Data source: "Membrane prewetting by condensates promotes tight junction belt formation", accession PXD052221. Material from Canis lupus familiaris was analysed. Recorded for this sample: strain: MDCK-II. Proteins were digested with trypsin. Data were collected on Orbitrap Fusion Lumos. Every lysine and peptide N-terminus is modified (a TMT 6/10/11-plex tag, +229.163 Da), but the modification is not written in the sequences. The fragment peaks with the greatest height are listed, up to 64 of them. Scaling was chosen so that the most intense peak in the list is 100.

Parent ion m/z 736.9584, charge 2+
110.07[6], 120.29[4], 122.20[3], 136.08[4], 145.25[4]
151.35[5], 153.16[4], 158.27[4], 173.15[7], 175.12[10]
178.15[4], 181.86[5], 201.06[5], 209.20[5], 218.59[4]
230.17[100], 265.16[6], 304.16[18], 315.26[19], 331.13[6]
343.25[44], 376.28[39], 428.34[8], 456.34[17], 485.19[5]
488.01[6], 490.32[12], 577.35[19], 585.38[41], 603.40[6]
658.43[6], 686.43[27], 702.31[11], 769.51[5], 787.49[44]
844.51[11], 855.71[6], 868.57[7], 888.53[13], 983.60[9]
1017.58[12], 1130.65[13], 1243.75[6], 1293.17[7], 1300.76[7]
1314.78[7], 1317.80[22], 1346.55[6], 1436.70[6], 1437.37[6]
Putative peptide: LLETPISNK, probability 0.99
PTMs: only the fixed ones
Formula: C61[13C]8H119N13[15N]2O19
Calculated monoisotopic mass: 1471.9016 Da
Precursor mass error: +0.5 ppm
Share of listed intensity explained: 65%
Backbone bonds with an ion: 7 of 8
Protein: Centrosomal protein 152 (CEP152, A0A8C0MRL5)
Protein positions: 1388-1396
Observed mass: 1471.902 Da
Interpreted peaks:
110.07[6] (none), 120.29[4] (none), 122.20[3] (none), 136.08[4] (none), 145.25[4] (none)
151.35[5] (none), 153.16[4] (none), 158.27[4] (none), 173.15[7] (none), 175.12[10] (none)
178.15[4] (none), 181.86[5] (none), 201.06[5] (none), 209.20[5] (none), 218.59[4] (none)
230.17[100] (tag ion), 265.16[6] (none), 304.16[18] (none), 315.26[19] (a1+), 331.13[6] (none)
343.25[44] (b1+), 376.28[39] (y1+), 428.34[8] (a2+), 456.34[17] (b2+), 485.19[5] (none)
488.01[6] (none), 490.32[12] (y2+), 577.35[19] (y3+), 585.38[41] (b3+), 603.40[6] (none)
658.43[6] (a4+), 686.43[27] (b4+), 702.31[11] (none), 769.51[5] (none), 787.49[44] (y5+)
844.51[11] (none), 855.71[6] (none), 868.57[7] (none), 888.53[13] (y6+), 983.60[9] (b7+)
1017.58[12] (y7+), 1130.65[13] (y8+), 1243.75[6] (none), 1293.17[7] (none), 1300.76[7] (none)
1314.78[7] (none), 1317.80[22] (none), 1346.55[6] (none), 1436.70[6] (none), 1437.37[6] (none)